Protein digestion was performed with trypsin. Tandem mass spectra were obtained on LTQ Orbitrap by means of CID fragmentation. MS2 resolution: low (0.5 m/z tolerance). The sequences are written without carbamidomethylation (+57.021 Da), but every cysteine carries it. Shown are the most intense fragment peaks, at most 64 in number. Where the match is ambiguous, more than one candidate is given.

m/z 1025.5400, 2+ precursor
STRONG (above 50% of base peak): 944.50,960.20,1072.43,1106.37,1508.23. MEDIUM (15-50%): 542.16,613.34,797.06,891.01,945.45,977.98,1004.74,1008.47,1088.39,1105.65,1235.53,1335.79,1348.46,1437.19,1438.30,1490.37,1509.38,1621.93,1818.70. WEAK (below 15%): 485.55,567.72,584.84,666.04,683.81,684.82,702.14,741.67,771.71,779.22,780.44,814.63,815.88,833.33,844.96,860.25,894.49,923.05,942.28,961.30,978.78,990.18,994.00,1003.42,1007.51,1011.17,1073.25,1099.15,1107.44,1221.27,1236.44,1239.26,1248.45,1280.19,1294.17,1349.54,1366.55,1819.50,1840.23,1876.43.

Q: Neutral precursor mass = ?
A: M = (m/z − 1.00728) × 2 = 2049.065 Da.

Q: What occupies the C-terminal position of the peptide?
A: That is arginine (R).

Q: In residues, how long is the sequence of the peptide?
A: Length: 19 residues.

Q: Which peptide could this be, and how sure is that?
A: TVDLSSVLYQPYAAPNVGR (0.99)

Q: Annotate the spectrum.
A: 542.16 [y5]; 613.34 [y6]; 944.50 [y9]; 1072.43 [y10]; 1235.53 [y11]; 1348.46 [y12]; 1621.93 [y15]; 702.14 [b7]; 1106.37 [b10]; 1366.55 [b12]; 1818.70 [b17]; 1088.39 [b10-H2O]; 945.45 [y9 M+1]; 1073.25 [y10 M+1]; 1107.44 [b10 M+1]; 1236.44 [y11 M+1]